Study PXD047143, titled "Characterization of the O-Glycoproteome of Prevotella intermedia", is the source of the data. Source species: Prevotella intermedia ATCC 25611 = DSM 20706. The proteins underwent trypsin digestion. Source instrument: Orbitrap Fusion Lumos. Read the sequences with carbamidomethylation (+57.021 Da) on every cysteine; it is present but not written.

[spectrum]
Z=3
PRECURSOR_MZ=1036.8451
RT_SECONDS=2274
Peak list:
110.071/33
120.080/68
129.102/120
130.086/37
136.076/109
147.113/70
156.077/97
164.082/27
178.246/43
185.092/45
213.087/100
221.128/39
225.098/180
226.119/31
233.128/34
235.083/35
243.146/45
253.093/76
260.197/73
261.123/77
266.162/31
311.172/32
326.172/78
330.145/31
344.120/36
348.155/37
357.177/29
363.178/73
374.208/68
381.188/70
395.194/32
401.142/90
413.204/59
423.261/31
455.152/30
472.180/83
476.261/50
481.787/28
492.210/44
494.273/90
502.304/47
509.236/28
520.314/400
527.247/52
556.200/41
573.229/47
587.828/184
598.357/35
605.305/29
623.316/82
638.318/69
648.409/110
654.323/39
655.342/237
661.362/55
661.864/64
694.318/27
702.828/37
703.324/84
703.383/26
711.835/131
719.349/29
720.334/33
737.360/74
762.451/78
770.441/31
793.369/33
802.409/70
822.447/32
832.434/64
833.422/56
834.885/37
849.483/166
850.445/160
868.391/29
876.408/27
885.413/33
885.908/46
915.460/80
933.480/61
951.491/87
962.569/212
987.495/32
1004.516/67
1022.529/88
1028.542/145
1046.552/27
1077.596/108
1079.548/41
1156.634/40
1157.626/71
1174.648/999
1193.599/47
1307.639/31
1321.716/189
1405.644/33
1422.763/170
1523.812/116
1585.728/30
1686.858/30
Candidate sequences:
#1 N[+0.9840]HKLENITAGNNDYTTFPDLSNKPYLK 0.95
Mods: deamidation on N1
Theoretical neutral mass: 3107.5200 Da
Explained intensity: 84%
Bond coverage: 25 of 26
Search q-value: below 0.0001
Precursor neutral mass: 3107.513 Da
Residues the ladder does not order: N1-H2
Assigned peaks: y10 (1174.648), y4 (520.314), int. PDLSNK (655.342), y8 (962.569), y11 (1321.716), y10++ (587.828), a2 (225.098), y12 (1422.763), y7 (849.483), b7 (850.445), b13++ (711.835), y1-H2O (129.102), y13 (1523.812), y5 (648.409), imm(Y) (136.076), y9 (1077.596), int. PD (213.087), int. GNND (401.142), b4 (494.273), b9 (1022.529), b8 (951.491), b13-NH3++ (703.324), b5 (623.316), y6 (762.451), int. PDL (326.172), int. PY (261.123), b2 (253.093), b6 (737.360), y2 (260.197), b3-H2O (363.178), y10-NH3 (1157.626), b3 (381.188), y1 (147.113), imm(F) (120.080), int. PYL (374.208), b9-H2O (1004.516), y11++ iso1 (661.864), b7-H2O (832.434), b8-H2O (933.480), int. PDLS (413.204), b7-NH3 (833.422), y11++ (661.362), int. PDLSN (527.247), b4-H2O (476.261), b11 (1193.599), y4-H2O (502.304), b16-NH3++ (885.908), int. PD-CO (185.092), int. NK (243.146), b10 (1079.548), y10-H2O (1156.634), b12++ (654.323), y1-NH3 (130.086), b13-H2O++ (702.828), b15-H2O++ (834.885), int. NND (344.120), b2-H2O (235.083), int. PY-CO (233.128), b14++ (793.369), b13-NH3 (1405.644), b6-NH3 (720.334), b16-H2O++ (885.413), imm(H) (110.071), a7 (822.447), int. HK (266.162), y3 (423.261), b12 (1307.639), b14 (1585.728), int. LEN (357.177), b5-H2O (605.305), b6-H2O (719.349), y8++ (481.787)